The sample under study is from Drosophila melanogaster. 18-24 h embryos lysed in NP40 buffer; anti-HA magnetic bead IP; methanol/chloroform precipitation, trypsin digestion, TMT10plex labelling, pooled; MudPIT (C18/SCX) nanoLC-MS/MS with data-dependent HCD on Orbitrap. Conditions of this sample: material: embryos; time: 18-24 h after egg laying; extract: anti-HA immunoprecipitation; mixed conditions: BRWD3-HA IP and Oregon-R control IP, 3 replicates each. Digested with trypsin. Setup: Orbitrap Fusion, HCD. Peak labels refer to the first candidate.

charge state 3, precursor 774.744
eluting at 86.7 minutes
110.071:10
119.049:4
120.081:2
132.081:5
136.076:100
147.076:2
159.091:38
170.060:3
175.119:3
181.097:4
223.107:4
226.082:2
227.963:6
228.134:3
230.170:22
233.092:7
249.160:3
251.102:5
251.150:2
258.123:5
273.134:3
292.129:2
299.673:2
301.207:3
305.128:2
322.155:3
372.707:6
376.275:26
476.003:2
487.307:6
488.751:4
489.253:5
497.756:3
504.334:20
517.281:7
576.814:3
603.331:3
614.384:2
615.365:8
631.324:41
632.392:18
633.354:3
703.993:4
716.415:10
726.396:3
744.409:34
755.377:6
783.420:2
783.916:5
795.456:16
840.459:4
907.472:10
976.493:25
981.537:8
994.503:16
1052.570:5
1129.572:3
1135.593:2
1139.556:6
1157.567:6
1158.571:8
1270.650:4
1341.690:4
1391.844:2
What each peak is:
376.275 → y(1)
504.334 → y(2)
632.392 → y(3)
795.456 → y(4)
981.537 → y(5)
1052.570 → y(6)
301.207 → b(1)
517.281 → b(3)
631.324 → b(4)
744.409 → b(5)
907.472 → b(6)
994.503 → b(7)
1157.567 → b(8)
1270.650 → b(9)
1341.690 → b(10)
487.307 → y(2)-NH3
614.384 → y(3)-H2O
615.365 → y(3)-NH3
726.396 → b(5)-H2O
976.493 → b(7)-H2O
1139.556 → b(8)-H2O
603.331 → a(4)
716.415 → a(5)
1129.572 → a(8)
223.107 → internal YS-CO
228.134 → internal NI
233.092 → internal YS-H2O
251.102 → internal YS
258.123 → internal AW
292.129 → internal YQ
136.076 → immonium Y
159.091 → immonium W
230.170 → whole tag
1158.571 → b(8) iso1
Peptide: (tmt)-ASENIYSYLAWYQQK(tmt) 0.99
Modifications: a TMT 6/10/11-plex tag on the N-terminus and a TMT 6/10/11-plex tag on K15 | Formula: C103[13C]8H162N22[15N]2O30 | Precursor neutral mass: 2321.210 Da | Order not fixed by the main ion series: S2-E3